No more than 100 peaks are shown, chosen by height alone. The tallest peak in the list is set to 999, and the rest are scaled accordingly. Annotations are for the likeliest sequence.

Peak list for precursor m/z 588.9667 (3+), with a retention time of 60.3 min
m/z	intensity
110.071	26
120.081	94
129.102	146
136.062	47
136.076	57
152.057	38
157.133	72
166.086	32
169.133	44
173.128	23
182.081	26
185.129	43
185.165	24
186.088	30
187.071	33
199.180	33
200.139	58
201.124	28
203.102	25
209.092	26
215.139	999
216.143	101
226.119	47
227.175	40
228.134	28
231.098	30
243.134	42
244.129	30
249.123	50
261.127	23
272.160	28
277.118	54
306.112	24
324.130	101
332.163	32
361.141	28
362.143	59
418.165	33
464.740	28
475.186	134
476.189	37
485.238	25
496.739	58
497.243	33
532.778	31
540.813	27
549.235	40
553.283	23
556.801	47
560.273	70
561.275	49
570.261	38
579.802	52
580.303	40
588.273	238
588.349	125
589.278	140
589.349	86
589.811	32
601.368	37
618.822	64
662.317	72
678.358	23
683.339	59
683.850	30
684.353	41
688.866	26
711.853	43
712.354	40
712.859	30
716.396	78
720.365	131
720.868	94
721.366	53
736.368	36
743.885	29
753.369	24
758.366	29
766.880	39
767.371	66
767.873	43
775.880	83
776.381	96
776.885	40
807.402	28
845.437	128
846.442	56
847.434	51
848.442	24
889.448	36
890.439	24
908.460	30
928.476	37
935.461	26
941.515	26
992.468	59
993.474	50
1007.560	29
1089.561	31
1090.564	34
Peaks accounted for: y2 = 215.139, y2 13C = 216.143, b14^2 13C = 776.381, Imm-F = 120.081, b14^2 = 775.880, b6 = 662.317, b14-NH3^2 = 767.371, b11^2 = 618.822, b12^2 = 683.339, b8 = 847.434, b2-H2O = 226.119, b14-NH3^2 13C = 767.873, b13^2 = 711.853, b13^2 13C = 712.354, b5 = 549.235, b14^2 13C2 = 776.885, b14-H2O^2 = 766.880, b10 13C = 1090.564, b10 = 1089.561, b13^2 13C2 = 712.859, b2 = 244.129, b5-CH4SO = 485.238, b8 13C = 848.442, GTM[+15.9949] internal = 306.112
Match: DKGTM[+15.9949]LGKIEFEGQPV
Probability: 99%
PTMs: oxidation on M5 | Molecular formula: C77H125N19O26S | Backbone bonds with an ion: 9 of 15 | Protein: Carbamoyl-phosphate synthase [ammonia], mitochondrial (CPS1, P31327) | Location: 175-190 | Taxon: Homo sapiens | Observed mass: 1763.878 Da | Order not fixed by the main ion series: D1-K2, G3-M5, G7-K8, I9-E10, P15-V16

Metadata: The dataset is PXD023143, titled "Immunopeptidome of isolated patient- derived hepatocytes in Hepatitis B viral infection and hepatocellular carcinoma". The biological source of the sample is Homo sapiens. The sample: extract: HLA-I bound peptides (immunoprecipitation). Data were acquired on peptides that had not been treated with a protease. The mass spectrometer used was Orbitrap Fusion Lumos, with HCD as the fragmentation method.